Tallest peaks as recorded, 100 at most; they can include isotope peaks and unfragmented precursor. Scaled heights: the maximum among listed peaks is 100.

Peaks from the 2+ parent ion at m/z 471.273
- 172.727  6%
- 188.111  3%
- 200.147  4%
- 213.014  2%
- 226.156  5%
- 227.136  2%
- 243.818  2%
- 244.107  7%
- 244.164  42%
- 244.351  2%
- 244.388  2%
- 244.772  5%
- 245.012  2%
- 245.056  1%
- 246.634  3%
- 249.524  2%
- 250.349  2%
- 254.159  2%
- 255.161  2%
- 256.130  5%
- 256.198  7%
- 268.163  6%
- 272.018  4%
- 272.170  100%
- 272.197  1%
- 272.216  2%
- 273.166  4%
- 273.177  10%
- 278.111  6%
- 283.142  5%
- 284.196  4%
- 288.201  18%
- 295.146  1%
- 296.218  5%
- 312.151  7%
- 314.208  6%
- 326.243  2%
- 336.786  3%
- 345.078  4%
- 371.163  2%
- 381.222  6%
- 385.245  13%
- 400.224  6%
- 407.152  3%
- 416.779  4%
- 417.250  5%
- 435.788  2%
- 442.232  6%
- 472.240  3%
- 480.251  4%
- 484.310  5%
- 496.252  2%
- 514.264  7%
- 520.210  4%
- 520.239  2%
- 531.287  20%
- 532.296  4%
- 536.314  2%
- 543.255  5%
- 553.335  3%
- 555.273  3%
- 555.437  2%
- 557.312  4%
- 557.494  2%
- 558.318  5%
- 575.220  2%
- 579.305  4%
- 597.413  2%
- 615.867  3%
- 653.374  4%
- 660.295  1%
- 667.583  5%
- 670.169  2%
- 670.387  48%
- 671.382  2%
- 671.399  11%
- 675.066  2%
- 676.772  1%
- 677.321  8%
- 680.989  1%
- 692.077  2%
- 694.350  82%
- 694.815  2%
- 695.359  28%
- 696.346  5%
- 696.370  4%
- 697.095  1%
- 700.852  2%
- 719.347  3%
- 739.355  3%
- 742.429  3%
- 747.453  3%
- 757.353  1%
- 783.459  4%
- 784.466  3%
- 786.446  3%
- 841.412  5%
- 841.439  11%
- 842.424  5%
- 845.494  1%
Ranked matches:
  [Carbamidomethyl]-TLLVADPR | 75%
  something unlisted | 25%
Neutral mass: 940.531 Da
Peak annotations: 272.170 is y2; 557.312 is y5; 783.459 is y7; 385.245 is b3; 484.310 is b4; 670.387 is b6; 254.159 is y2-H2O; 653.374 is y6-NH3; 244.164 is a2; 284.196 is internal LVA; 326.243 is internal LLV; 784.466 is y7 isotope

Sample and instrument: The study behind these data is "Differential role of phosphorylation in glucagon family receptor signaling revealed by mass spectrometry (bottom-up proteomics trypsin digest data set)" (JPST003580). Sampled organism(s): Homo sapiens. Recorded for this sample: strain: FreeStyle 293-F; material: cells; treatment: glucagon (1-29); dose: 1 µM; time: 10 min. The protein sample was treated with trypsin for digestion.